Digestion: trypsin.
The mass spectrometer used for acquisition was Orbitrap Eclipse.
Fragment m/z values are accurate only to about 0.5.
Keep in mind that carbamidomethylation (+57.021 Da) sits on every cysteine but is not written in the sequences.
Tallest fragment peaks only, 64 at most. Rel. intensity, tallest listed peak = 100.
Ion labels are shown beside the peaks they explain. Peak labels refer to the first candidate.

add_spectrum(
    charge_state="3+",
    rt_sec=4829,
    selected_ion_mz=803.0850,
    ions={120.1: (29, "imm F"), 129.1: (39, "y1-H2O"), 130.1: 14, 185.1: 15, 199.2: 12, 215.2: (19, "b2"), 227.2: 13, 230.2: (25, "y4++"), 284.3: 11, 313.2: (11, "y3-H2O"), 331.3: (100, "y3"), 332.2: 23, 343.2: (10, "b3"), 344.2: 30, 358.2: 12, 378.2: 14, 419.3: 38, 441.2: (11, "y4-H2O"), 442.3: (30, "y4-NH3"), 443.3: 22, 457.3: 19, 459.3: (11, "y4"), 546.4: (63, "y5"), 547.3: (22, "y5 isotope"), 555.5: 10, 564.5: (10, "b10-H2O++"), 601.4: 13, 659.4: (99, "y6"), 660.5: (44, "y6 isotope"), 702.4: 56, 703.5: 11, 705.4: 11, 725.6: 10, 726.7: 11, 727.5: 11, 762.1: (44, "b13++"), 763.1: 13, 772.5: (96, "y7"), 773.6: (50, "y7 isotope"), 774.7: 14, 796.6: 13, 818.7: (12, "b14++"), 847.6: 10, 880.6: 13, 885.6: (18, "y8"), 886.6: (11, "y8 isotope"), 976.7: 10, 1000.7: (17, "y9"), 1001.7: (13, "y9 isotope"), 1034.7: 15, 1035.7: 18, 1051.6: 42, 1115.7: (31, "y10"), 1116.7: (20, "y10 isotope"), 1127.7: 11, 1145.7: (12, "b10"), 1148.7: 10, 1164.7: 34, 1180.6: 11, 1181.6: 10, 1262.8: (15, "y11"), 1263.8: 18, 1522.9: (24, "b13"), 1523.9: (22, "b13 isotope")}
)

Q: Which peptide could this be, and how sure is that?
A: ITKPWTTDTTFDDIILSQPSK
How sure: 99%

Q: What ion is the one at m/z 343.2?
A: Assignment for m/z 343.2: b3, i.e. the first 3 residues (ITK), charge 1+.